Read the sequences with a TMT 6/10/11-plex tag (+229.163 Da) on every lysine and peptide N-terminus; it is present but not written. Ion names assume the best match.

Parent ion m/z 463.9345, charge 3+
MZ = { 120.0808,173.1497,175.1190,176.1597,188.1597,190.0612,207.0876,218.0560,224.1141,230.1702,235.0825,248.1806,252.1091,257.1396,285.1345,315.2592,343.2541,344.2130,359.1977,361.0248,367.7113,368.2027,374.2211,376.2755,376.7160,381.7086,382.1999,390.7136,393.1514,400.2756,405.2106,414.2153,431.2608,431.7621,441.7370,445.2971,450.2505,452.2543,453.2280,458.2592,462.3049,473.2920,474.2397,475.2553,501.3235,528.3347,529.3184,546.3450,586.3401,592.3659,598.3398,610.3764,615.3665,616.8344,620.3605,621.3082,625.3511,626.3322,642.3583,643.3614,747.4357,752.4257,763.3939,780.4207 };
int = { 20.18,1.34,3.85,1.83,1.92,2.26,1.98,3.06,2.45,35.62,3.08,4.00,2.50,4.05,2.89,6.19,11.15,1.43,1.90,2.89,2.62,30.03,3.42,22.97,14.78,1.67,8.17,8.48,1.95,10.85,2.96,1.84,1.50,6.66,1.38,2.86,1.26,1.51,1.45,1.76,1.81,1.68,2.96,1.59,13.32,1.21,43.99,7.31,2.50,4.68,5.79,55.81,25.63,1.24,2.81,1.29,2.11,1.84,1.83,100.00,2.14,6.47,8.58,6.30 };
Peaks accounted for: 120.0808 F immonium, 224.1141 int. NH-CO, 230.1702 whole tag, 252.1091 int. NH, 257.1396 int. HF-CO, 285.1345 int. HF, 315.2592 a1, 343.2541 b1, 374.2211 y4++, 376.2755 y1, 381.7086 b5-H2O++, 382.1999 b5-NH3++, 390.7136 b5++, 400.2756 b2, 445.2971 y2-H2O, 458.2592 parent-NH3+++, 501.3235 a3, 529.3184 b3, 592.3659 y3-H2O, 610.3764 y3, 615.3665 a4, 625.3511 b4-H2O, 626.3322 b4-NH3, 643.3614 b4, 747.4357 y4, 752.4257 a5, 763.3939 b5-NH3, 780.4207 b5
ID: LGENHFSK
How sure: 0.99
Mods: only the fixed ones; Chemical formula: C57[13C]8H102N14[15N]2O17; Theoretical neutral mass: 1388.7818 Da; Matched intensity: 76%; Bonds covered: 6 of 7; Residues whose order the peaks leave open: F6-S7

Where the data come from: Species: Drosophila melanogaster. The sample: run type: fraction series; strain: w1118; material: thorax (skeletal muscle), male; mixed conditions: age 1 week and 8 weeks; fraction: 6. The proteins had been digested by trypsin. Spectra were recorded on Orbitrap Fusion using HCD fragmentation.